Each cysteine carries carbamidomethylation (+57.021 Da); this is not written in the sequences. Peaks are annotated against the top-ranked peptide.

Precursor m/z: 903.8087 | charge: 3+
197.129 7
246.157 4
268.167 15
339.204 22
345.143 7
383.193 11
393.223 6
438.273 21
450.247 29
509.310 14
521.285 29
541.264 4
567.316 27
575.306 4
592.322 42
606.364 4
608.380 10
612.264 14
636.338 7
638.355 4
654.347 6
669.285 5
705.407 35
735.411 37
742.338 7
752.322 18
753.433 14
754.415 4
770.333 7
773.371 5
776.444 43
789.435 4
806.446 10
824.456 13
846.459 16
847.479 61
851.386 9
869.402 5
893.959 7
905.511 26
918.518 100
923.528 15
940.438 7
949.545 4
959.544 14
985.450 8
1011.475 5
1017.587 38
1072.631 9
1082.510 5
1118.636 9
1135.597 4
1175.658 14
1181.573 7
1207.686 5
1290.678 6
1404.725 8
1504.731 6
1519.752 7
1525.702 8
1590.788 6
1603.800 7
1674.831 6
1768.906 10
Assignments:
y2 +AR	246.157
y3 +F	393.223
y4 +G	450.247
y5 +A	521.285
y6 +A	592.322
y7 +L	705.407
y8 +A	776.444
y9 +A	847.479
y10 +A	918.518
y11 +V	1017.587
y12 +T	1118.636
y13 +G	1175.658
y14 +D	1290.678
y16 +GG	1404.725
y17 +D	1519.752
y18 +A	1590.788
y20^2+ +PV	893.959
b3 +AVP	268.167
b5 +GL	438.273
b6 +A	509.310
b7 +V	608.380
b9 +ES	824.456
b10 +V	923.528
y20-H2O	1768.906
b9-H2O	806.446
b10-H2O	905.511
b19-H2O	1674.831
internal VP	197.129
internal PGLA	339.204
internal PVAD	383.193
internal PGLAVE	567.316
Sequences that fit:
- AVPGLAVESVPVADGGDGTVAAALAAGFAR (99%)
Modified residues: none
Elemental formula: C119H193N33O39
Calculated mass: 2708.4133 Da
Precursor mass error: -3.3 ppm
Intensity explained: 71%
Protein match: Glycerate 2-kinase (garK, A0ABY3YVX4)
Location: 28-57
Species: Streptomyces rimosus
Measured neutral mass: 2708.404 Da
Residues whose order the peaks leave open: A1-P3, G4-L5, E8-S9, P11-V12, A29-R30

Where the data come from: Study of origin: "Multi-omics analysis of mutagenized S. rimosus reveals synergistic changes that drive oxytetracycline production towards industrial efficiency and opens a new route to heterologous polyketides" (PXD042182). This one is from Streptomyces rimosus subsp. rimosus. Experimental condition: material: cells. Protease used: trypsin. The instrument in this experiment was Q Exactive HF. Charge deconvolution was applied to those fragments whose charge was readable.